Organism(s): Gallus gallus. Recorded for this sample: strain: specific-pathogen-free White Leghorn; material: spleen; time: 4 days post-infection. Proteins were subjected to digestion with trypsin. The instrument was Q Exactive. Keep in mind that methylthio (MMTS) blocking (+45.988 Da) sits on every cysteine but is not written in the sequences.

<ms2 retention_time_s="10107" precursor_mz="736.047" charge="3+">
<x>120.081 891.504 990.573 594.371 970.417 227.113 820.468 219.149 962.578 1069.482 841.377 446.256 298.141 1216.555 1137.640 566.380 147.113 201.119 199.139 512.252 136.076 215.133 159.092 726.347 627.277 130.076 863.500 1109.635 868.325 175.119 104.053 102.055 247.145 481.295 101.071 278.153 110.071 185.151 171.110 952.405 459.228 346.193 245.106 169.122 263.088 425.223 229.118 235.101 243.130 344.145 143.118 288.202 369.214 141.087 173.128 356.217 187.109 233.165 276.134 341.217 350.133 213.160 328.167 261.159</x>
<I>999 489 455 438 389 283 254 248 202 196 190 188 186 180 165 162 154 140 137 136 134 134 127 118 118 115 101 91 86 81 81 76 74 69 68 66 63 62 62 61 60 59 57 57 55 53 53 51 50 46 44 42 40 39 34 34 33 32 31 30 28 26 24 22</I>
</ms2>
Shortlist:
- RGPLGIPEAVFVEDVDSFMK, 99%
Chemical formula: C100H156N24O30S | Calculated monoisotopic mass: 2205.1140 Da | Explained intensity: 69% | Protein: Prefoldin subunit 3 (PICALML, A0A8V0YM65) | Organism: Gallus gallus | Neutral mass: 2205.119 Da
What each peak is:
imm. E 102.06
imm. M 104.05
imm. F 120.08
y1 147.11
int. VF-CO 219.15
int. VE 229.12
int. VF 247.15
y2 278.15
int. PEA 298.14
int. VED 344.15
int. DSF 350.13
y3 425.22
b9++ 446.26
y4 512.25
a6 566.38
b6 594.37
y5 627.28
y6 726.35
b8 820.47
y7 841.38
b9 891.50
y8-H2O 952.41
a10 962.58
y8 970.42
b10 990.57
y9 1069.48
b11 1137.64
y10 1216.56